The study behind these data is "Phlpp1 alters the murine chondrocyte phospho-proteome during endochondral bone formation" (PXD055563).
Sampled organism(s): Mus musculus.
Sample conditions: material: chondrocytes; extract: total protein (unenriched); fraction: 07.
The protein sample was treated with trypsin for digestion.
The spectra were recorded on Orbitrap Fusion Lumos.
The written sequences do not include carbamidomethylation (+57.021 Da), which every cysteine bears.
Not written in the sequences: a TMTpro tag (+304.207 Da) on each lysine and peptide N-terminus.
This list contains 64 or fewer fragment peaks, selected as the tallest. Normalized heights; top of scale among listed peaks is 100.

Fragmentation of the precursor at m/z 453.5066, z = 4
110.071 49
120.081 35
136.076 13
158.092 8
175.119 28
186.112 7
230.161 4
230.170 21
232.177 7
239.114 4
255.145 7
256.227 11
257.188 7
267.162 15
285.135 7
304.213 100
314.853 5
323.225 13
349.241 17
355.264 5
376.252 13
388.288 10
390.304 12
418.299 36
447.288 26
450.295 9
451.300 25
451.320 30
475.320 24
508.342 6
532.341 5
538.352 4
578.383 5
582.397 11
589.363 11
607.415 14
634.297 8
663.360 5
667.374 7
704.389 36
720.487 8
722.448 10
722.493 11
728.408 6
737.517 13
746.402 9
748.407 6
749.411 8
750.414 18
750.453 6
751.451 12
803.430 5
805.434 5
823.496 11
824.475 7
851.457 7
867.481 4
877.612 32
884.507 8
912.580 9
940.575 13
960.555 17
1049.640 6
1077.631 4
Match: LGNDFHTN[Deamidated]KR, almost certain, 99%
Modifications: deamidation on N8 | Chemical formula: C67[13C]14H129N19[15N]4O23 | Share of listed intensity explained: 44% | Bond coverage: 9 of 9 | Source protein: Small ribosomal subunit protein eS17 (Rps17, P63276) | Protein positions: 24-33 | Measured neutral mass: 1809.997 Da
Fragment matches:
110.071: imm H
120.081: imm F
158.092: y1-NH3
175.119: y1
239.114: internal HT
285.135: internal FH
304.213: y2²⁺
390.304: a1
418.299: b1
475.320: b2
589.363: b3
704.389: b4
722.448: y3
823.496: y4
851.457: b5
960.555: y5